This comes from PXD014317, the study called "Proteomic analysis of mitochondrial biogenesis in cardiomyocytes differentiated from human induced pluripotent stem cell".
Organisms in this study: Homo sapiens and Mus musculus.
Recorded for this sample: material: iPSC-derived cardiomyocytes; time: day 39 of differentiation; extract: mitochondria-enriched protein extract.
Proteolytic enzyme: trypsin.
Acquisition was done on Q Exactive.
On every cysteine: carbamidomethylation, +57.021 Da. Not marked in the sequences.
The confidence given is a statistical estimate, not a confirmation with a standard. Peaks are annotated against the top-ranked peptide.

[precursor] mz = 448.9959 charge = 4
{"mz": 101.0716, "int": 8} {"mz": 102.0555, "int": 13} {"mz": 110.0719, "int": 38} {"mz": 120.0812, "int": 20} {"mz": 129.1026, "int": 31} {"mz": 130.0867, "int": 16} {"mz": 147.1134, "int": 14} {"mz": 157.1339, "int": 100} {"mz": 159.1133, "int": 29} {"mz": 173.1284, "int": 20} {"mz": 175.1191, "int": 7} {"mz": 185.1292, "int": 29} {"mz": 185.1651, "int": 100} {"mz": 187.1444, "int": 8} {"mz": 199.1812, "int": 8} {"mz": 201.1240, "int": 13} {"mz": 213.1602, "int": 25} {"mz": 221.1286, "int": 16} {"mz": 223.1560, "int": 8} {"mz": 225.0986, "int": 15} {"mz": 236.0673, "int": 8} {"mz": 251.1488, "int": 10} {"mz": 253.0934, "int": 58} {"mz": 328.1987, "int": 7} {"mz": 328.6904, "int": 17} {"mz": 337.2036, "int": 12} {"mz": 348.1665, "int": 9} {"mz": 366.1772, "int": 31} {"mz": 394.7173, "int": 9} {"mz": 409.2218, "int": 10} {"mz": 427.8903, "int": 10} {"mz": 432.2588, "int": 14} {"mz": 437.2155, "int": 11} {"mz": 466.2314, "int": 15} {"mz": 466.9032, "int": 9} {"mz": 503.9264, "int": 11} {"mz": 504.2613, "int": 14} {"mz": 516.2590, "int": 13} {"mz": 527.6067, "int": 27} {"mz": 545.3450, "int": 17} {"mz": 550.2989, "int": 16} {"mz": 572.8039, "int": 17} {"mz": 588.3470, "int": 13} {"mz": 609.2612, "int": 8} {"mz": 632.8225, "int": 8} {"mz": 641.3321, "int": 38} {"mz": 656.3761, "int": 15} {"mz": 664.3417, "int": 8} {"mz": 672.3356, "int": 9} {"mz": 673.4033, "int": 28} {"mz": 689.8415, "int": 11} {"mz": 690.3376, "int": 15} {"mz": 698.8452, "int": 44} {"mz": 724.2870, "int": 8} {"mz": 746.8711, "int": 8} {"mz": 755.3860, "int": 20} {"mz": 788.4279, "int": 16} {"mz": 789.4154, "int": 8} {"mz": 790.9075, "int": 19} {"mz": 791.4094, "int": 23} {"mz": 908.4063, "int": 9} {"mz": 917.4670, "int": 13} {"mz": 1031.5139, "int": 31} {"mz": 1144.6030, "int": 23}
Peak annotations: 147.11 = y(1) +K | 432.26 = y(3) +RE | 545.35 = y(4) +L | 673.40 = y(5) +Q | 337.20 = y(5)++ | 788.43 = y(6) +D | 394.72 = y(6)++ | 917.47 = y(7) +E | 1031.51 = y(8) +N | 516.26 = y(8)++ | 1144.60 = y(9) +L | 572.80 = y(9)++ | 641.33 = y(10)++ +H | 427.89 = y(10)+++ | 698.85 = y(11)++ +D | 466.23 = y(11)+++ | 755.39 = y(12)++ +I | 503.93 = y(12)+++ | 790.91 = y(13)++ +A | 527.61 = y(13)+++ | 213.16 = b(2) +VL | 129.10 = y(1)-H2O | 130.09 = y(1)-NH3 | 656.38 = y(5)-NH3 | 328.20 = y(5)-H2O++ | 328.69 = y(5)-NH3++ | 632.82 = y(10)-NH3++ | 689.84 = y(11)-H2O++ | 690.34 = y(11)-NH3++ | 746.87 = y(12)-NH3++ | 185.17 = a(2) | 157.13 = int(LA-CO) | 185.13 = int(LA) | 223.16 = int(HL-CO) | 225.10 = int(DH-CO) | 251.15 = int(HL) | 253.09 = int(DH) | 366.18 = int(IDH) | 437.22 = int(AIDH) | 101.07 = Imm-Q | 102.06 = Imm-E | 110.07 = Imm-H | 504.26 = y(12)+++ isotope | 791.41 = y(13)++ isotope
Ranking:
#1 VLAIDHLNEDQLREK | 99%
Modifications: none
Molecular formula: C77H129N23O26
Bonds covered: 12 of 14
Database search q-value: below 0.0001
Residues the ladder does not order: V1-L2, R13-E14